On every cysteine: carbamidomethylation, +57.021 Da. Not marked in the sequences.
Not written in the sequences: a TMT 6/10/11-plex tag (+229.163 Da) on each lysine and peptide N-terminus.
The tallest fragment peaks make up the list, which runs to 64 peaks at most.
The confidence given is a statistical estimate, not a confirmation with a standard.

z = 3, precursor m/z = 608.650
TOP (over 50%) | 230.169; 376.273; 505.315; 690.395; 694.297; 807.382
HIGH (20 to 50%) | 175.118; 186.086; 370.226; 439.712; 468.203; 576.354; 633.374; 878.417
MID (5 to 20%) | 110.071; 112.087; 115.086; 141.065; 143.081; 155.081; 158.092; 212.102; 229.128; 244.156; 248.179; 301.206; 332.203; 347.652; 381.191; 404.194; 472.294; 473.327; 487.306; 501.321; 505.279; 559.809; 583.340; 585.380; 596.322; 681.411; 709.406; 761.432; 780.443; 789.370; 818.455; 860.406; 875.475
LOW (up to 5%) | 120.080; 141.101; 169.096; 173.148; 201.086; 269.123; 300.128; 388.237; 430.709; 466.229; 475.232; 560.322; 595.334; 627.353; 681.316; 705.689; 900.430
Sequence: AS(ph)PELAAGGAGGAEK 99%
PTMs: phosphorylation on S2
Theoretical neutral mass: 1822.9232 Da
Bonds covered: 13 of 14
Protein match: PAS domain-containing protein (CHLRE_17g698903v5, A0A2K3CNT5)
Peaks accounted for: int AA-CO 115.086 | int AA 143.081 | int AGG 186.086 | int AE 201.086 | cleaved tag 230.169 | y2-H2O++ 244.156 | b1+ 301.206 | b2-H3PO4+ 370.226 | y1+ 376.273 | b2+ 468.203 | y2-H2O+ 487.306 | y2+ 505.315 | y3+ 576.354 | b4-H3PO4+ 596.322 | y4+ 633.374 | y5+ 690.395 | b4+ 694.297 | b5-H3PO4+ 709.406 | y6+ 761.432 | b6-H3PO4+ 780.443 | b5-H2O+ 789.370 | b5+ 807.382 | y7+ 818.455 | b6-H2O+ 860.406 | y8+ 875.475 | b6+ 878.417

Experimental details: organism=Chlamydomonas reinhardtii. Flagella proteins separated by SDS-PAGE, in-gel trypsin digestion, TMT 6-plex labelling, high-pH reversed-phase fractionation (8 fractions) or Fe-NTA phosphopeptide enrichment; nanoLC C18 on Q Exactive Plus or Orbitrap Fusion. Sample details: method: TMT 6-plex, Q Exactive Plus. The peptides result from digestion with trypsin. Dissociation method: HCD.